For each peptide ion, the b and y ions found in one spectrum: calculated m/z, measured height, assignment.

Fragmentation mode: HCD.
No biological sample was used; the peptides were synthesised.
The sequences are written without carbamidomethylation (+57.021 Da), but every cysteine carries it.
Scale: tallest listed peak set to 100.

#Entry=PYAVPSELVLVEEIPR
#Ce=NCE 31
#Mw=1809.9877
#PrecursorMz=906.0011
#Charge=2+
m/z | Abundance | ion
1550.879 | 5 | y14
1479.842 | 6 | y13
1380.773 | 100 | y12
1283.721 | 3 | y11
954.562 | 4 | y8
855.493 | 9 | y7
742.409 | 4 | y6
690.890 | 3 | y12^2+
643.341 | 7 | y5
514.298 | 3 | y4
431.229 | 28 | b4
385.256 | 6 | y3
332.160 | 98 | b3
272.172 | 8 | y2
261.123 | 29 | b2
175.119 | 5 | y1
END

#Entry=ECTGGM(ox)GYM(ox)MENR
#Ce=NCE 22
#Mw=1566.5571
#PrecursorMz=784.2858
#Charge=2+
m/z | Abundance | ion
1278.491 | 47 | y11
1177.443 | 56 | y10
1120.422 | 25 | y9
1063.401 | 24 | y8
916.365 | 94 | y7
859.344 | 13 | y6
719.765 | 23 | y12^2+
696.280 | 77 | y5
652.207 | 11 | b6
639.749 | 100 | y11^2+
589.225 | 8 | y10^2+
560.715 | 8 | y9^2+
549.245 | 44 | y4
418.204 | 45 | y3
391.128 | 21 | b3
290.081 | 29 | b2
289.162 | 46 | y2
175.119 | 7 | y1
END

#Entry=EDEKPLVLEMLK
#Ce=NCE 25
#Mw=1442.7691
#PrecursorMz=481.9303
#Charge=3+
m/z | Abundance | ion
1053.546 | 1 | b9
942.569 | 5 | y8
924.504 | 1 | b8
845.516 | 2 | y7
811.420 | 4 | b7
732.432 | 19 | y6
712.351 | 6 | b6
657.870 | 6 | y11^2+
633.364 | 100 | y5
600.357 | 3 | y10^2+
599.267 | 1 | b5
535.836 | 5 | y9^2+
527.277 | 1 | b9^2+
520.280 | 52 | y4
502.214 | 1 | b4
471.788 | 4 | y8^2+
462.755 | 1 | b8^2+
423.262 | 1 | y7^2+
406.213 | 1 | b7^2+
391.237 | 18 | y3
374.119 | 1 | b3
366.720 | 4 | y6^2+
356.679 | 1 | b6^2+
317.186 | 24 | y5^2+
260.644 | 1 | y4^2+
260.197 | 9 | y2
245.077 | 2 | b2
196.122 | 1 | y3^2+
147.113 | 7 | y1
END

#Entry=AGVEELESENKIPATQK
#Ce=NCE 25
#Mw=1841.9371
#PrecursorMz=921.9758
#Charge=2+
m/z | Abundance | ion
1299.643 | 42 | b12
1244.648 | 7 | y11
1186.559 | 10 | b11
1115.605 | 13 | y10
1028.573 | 7 | y9
743.891 | 16 | y13^2+
728.346 | 8 | b7
657.393 | 6 | y6
544.309 | 100 | y5
486.219 | 7 | b5
376.219 | 9 | y3
275.171 | 7 | y2
147.113 | 5 | y1
END